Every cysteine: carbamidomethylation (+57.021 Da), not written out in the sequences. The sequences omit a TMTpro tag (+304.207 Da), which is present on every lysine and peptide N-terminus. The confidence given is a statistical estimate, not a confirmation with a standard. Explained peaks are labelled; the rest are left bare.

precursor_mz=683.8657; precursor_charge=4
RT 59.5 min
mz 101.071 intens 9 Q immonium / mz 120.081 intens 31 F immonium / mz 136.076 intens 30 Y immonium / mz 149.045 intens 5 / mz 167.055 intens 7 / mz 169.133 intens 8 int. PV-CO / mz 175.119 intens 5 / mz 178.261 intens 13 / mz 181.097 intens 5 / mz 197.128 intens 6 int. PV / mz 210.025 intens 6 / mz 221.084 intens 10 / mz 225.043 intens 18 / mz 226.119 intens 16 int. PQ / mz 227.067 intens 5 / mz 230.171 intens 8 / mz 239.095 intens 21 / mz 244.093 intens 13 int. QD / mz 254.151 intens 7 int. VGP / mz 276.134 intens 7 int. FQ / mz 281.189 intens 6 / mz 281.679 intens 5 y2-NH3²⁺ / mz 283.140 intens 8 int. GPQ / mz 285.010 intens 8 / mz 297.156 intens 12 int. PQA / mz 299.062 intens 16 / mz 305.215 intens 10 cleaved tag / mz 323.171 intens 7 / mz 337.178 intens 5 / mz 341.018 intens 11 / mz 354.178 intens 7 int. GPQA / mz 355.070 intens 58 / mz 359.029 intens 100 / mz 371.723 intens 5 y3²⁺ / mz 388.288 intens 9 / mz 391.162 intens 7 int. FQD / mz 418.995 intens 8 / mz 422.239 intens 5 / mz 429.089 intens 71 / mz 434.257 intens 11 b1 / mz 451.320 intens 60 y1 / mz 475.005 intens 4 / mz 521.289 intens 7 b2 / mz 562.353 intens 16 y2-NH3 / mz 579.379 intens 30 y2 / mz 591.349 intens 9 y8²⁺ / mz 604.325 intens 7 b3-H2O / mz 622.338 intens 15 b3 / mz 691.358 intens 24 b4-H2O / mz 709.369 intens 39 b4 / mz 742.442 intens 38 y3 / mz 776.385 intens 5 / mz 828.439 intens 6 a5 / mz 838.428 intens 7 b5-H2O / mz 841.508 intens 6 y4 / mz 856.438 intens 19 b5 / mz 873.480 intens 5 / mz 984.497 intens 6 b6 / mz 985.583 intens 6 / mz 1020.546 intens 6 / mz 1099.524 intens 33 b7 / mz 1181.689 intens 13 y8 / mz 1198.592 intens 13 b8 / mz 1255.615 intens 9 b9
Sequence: ESTSFQDVGPQAPVGSVYQK
Probability: 0.99
Alternatives: n/a
Modifications: only the fixed ones
Elemental formula: C109[13C]14H192N26[15N]4O39
Calculated mass: 2731.4314 Da
Matched intensity: 56%
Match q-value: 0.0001
From protein: Drebrin-like protein (Dbnl, Q62418)
Neutral mass: 2731.434 Da

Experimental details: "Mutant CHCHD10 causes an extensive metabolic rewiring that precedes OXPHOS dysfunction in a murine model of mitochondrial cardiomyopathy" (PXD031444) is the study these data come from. Organism(s): Mus musculus. Sample details: material: heart. Protease: trypsin. Instrument = Orbitrap Fusion Lumos; fragmentation = HCD.